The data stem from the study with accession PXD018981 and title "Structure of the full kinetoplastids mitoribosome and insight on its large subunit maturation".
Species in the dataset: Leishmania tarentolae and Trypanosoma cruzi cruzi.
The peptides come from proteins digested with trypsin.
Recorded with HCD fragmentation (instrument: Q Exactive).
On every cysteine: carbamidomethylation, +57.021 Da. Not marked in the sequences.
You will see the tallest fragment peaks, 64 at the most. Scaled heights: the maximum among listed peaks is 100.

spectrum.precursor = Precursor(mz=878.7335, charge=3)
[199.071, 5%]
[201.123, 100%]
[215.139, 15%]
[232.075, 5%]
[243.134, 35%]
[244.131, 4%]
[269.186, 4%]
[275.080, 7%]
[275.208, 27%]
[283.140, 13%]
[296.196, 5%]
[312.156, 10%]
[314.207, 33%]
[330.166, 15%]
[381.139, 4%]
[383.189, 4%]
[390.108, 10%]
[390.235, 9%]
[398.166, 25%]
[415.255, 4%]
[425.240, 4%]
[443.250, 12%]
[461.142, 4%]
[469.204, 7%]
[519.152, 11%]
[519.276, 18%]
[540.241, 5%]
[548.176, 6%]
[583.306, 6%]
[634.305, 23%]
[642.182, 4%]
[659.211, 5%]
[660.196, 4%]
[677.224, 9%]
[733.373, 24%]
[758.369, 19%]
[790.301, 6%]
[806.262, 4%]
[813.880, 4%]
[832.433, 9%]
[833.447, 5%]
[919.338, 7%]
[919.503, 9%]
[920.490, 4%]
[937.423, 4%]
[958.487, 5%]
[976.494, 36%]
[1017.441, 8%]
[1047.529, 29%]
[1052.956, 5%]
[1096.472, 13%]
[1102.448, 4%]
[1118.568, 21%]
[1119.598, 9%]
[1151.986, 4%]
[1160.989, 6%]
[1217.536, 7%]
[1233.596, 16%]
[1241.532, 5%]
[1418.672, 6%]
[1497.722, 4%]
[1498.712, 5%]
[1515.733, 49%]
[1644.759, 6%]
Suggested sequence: SILESACNDEPGQDAAGSVVDEDKK
Posterior probability: 0.99
Lower-ranked matches: none close
Modifications: only the fixed ones
Formula: C106H172N30O46S
Explained intensity: 87%
Bond coverage: 19 of 24
Precursor neutral mass: 2633.179 Da
Order not shown by the fragments: S1-I2, N8-D9, G12-Q13, G17-S18
Peak annotations:
275.208 → y2 +KK
390.235 → y3 +D
519.276 → y4 +E
634.305 → y5 +D
733.373 → y6 +V
832.433 → y7 +V
976.494 → y9 +GS
1047.529 → y10 +A
1118.568 → y11 +A
1233.596 → y12 +D
1418.672 → y14 +GQ
1515.733 → y15 +P
758.369 → y15²⁺
1644.759 → y16 +E
937.423 → y18²⁺ +ND
1017.441 → y19²⁺ +C
1052.956 → y20²⁺ +A
1096.472 → y21²⁺ +S
1160.989 → y22²⁺ +E
1217.536 → y23²⁺ +L
201.123 → b2 +SI
314.207 → b3 +L
443.250 → b4 +E
958.487 → y9-H2O
1497.722 → y15-H2O
1498.712 → y15-NH3
813.880 → y16-H2O²⁺
1151.986 → y22-H2O²⁺
296.196 → b3-H2O
425.240 → b4-H2O
583.306 → b6-H2O
415.255 → a4
215.139 → internal LE-CO
232.075 → internal AC
243.134 → internal LE
244.131 → internal DK
275.080 → internal CN
283.140 → internal PGQ
312.156 → internal LES-H2O
330.166 → internal LES
390.108 → internal CND
398.166 → internal PGQD
461.142 → internal ACND
469.204 → internal PGQDA
519.152 → internal CNDE
540.241 → internal PGQDAA